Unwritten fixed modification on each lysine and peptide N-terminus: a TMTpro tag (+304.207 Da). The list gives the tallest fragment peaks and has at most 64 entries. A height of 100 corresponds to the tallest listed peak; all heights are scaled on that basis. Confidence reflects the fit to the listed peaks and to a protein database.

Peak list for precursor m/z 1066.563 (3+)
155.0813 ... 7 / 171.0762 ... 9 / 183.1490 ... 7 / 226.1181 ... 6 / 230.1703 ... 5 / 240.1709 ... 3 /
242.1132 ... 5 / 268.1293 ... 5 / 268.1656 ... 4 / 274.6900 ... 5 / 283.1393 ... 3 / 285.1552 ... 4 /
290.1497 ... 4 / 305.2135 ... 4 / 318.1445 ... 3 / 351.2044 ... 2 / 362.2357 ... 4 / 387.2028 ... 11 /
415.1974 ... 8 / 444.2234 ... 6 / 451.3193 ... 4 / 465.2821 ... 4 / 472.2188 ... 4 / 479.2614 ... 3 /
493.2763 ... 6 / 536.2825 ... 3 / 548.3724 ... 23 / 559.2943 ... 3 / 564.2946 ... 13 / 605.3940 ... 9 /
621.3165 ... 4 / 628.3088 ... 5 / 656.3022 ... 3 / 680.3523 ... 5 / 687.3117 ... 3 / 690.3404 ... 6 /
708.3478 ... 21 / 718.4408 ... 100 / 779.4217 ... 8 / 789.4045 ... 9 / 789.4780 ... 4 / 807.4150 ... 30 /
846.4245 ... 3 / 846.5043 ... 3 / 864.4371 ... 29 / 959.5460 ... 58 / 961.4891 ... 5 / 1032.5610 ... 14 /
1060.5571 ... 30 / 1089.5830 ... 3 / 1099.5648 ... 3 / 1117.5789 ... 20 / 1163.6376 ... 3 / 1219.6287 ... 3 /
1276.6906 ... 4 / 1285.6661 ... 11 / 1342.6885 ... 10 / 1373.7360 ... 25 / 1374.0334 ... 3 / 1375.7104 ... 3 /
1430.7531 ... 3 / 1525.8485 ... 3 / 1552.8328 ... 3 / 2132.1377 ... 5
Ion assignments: y(1) = 451.3193, y(2) = 548.3724, y(2)^2+ = 274.6900, y(3) = 605.3940, y(4) = 718.4408, y(5) = 789.4780, y(6) = 846.5043, y(7) = 959.5460, y(9) = 1163.6376, y(10) = 1276.6906, y(11) = 1373.7360, y(12) = 1430.7531, b(1) = 362.2357, b(3) = 564.2946, b(4) = 621.3165, b(5) = 708.3478, b(6) = 807.4150, b(7) = 864.4371, b(8) = 961.4891, b(9) = 1060.5571, b(10) = 1117.5789, b(12) = 1285.6661, b(13) = 1342.6885, b(15) = 1552.8328, y(8)-17 = 1089.5830, b(5)-18 = 690.3404, b(6)-18 = 789.4045, b(7)-18 = 846.4245, b(10)-18 = 1099.5648, a(5) = 680.3523, a(6) = 779.4217, a(9) = 1032.5610, int GP = 155.0813, int P[Oxidation]G = 171.0762, int GPA = 226.1181, int P[Oxidation]GA = 242.1132, int GPP[Oxidation] = 268.1293, int GPI = 268.1656, int GPAG = 283.1393, int P[Oxidation]GF = 318.1445, int PVGP = 351.2044, int PP[Oxidation]GF = 415.1974, int PVGPAG = 479.2614, int PAGPIG = 493.2763, tag ion = 305.2135
Proposed peptides:
* GSDGSVGPVGPAGPIGSAGPP[Oxidation]GFP[Oxidation]GAP[Oxidation]GPK - 90%
Mods: oxidation on P21, oxidation on P24 and oxidation on P27 | Molecular formula: C129[13C]14H223N33[15N]4O45 | Calculated mass: 3196.6650 Da | Share of listed intensity explained: 87% | Order not fixed by the main ion series: S2-D3, P11-A12, P14-I15, G16-A18, G22-F23

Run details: Sample from Mus musculus. Conditions of this sample: strain: C57BL/6J; genotype: wild type; mixed in run: ages 6, 15, 24 and 30 months. Protease: trypsin. The measurements were made on Orbitrap Fusion Lumos.